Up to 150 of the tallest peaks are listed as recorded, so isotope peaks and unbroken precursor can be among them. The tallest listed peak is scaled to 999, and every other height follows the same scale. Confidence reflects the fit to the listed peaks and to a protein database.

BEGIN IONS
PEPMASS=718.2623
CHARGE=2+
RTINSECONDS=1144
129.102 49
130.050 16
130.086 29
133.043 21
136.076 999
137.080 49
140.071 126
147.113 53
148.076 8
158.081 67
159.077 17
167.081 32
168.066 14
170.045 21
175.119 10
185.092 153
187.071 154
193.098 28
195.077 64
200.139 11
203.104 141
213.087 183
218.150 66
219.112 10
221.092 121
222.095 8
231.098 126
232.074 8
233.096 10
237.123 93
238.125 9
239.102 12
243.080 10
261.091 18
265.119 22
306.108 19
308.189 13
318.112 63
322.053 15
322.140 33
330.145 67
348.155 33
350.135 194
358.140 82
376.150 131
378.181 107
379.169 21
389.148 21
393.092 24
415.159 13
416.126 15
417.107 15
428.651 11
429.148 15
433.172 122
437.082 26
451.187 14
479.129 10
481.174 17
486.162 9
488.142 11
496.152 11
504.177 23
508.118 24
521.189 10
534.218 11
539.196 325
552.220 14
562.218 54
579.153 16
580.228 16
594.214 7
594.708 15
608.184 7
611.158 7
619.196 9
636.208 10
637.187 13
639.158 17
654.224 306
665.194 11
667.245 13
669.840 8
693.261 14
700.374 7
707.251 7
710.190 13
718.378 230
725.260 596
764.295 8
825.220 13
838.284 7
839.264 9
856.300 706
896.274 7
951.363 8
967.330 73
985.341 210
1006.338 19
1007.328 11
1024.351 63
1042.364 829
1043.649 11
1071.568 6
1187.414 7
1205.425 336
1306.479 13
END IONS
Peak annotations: nothing assigned
Best candidate: unassigned
Measured neutral mass: 1434.510 Da

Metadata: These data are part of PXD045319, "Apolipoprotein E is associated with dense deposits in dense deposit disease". Sample: Homo sapiens. Sample conditions: material: laser-microdissected glomeruli (FFPE kidney biopsy). The digesting enzyme was trypsin.